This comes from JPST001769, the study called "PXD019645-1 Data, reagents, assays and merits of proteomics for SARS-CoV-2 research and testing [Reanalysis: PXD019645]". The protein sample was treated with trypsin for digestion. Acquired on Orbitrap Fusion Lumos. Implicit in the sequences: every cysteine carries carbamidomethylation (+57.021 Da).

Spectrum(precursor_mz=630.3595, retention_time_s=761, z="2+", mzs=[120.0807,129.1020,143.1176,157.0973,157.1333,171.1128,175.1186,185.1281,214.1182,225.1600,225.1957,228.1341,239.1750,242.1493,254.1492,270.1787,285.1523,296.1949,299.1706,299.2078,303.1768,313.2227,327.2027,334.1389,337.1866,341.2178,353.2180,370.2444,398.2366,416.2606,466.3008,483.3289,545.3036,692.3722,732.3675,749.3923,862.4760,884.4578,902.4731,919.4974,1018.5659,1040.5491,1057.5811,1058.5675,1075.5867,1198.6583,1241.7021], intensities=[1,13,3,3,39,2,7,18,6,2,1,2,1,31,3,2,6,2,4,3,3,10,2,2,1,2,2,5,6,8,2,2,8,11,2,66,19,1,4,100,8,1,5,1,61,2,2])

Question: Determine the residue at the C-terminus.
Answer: The residue is arginine (R).

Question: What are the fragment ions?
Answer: Imm-F = 120.0807; int(GV-CO) = 129.1020; int(IG-CO) = 143.1176; int(GV) = 157.0973; a2 = 157.1333; int(IG) = 171.1128; y1 = 175.1186; b2 = 185.1281; int(GVG) = 214.1182; int(GLG) = 228.1341; b3 = 242.1493; int(IGV) = 270.1787; y2 = 303.1768; a4 = 313.2227; int(IGVG) = 327.2027; int(GFE) = 334.1389; b4 = 341.2178; a5 = 370.2444; b5 = 398.2366; y3 = 416.2606; y4 = 545.3036; y5 = 692.3722; y6-NH3 = 732.3675; y6 = 749.3923; y7 = 862.4760; y8-NH3 = 902.4731; y8 = 919.4974; y9 = 1018.5659; y10-H2O = 1057.5811; y10-NH3 = 1058.5675; y10 = 1075.5867

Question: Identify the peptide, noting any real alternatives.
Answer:
1. AIGVGLGFELQR	0.99

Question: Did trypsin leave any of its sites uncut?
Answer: No missed sites.